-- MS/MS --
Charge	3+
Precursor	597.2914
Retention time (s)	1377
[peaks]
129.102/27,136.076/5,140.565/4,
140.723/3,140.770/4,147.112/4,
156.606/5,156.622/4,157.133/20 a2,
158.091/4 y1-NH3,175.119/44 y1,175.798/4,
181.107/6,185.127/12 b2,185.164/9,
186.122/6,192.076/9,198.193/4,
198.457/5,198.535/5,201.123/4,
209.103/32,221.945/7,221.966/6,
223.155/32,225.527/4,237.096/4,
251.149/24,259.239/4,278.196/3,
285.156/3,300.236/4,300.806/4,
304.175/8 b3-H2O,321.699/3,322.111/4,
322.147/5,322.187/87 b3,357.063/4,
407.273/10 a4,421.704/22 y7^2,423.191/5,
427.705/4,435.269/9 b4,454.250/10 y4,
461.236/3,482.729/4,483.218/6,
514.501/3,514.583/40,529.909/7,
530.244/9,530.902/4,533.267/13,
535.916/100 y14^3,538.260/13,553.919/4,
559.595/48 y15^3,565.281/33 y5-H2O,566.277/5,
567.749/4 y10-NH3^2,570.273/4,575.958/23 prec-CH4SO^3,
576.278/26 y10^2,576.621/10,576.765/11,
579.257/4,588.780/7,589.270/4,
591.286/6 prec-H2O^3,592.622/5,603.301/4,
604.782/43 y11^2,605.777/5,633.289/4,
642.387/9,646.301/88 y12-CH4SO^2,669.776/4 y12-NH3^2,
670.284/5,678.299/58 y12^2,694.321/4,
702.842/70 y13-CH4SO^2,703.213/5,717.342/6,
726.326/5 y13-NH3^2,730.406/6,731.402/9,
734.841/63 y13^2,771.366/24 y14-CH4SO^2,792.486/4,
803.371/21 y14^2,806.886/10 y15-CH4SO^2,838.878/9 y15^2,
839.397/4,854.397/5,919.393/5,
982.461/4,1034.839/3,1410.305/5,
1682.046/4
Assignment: IAHIM[+15.9949]GPPDRCEHAAR, near certain
Modified residues: oxidation on M5; Theoretical neutral mass: 1788.8512 Da; Bond coverage: 9 of 15; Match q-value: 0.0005; Protein: Far upstream element-binding protein 2 (KHSRP, Q92945); Location: 369-384; Protein's organism: Homo sapiens; Precursor neutral mass: 1788.852 Da

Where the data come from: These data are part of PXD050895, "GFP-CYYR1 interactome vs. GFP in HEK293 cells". The sample under study is from Homo sapiens. Conditions of this sample: strain: HEK293; material: cell lysate; extract: GFP-Trap affinity pull-down. Proteins were subjected to digestion with trypsin. Run on Q Exactive HF-X, fragmented with HCD.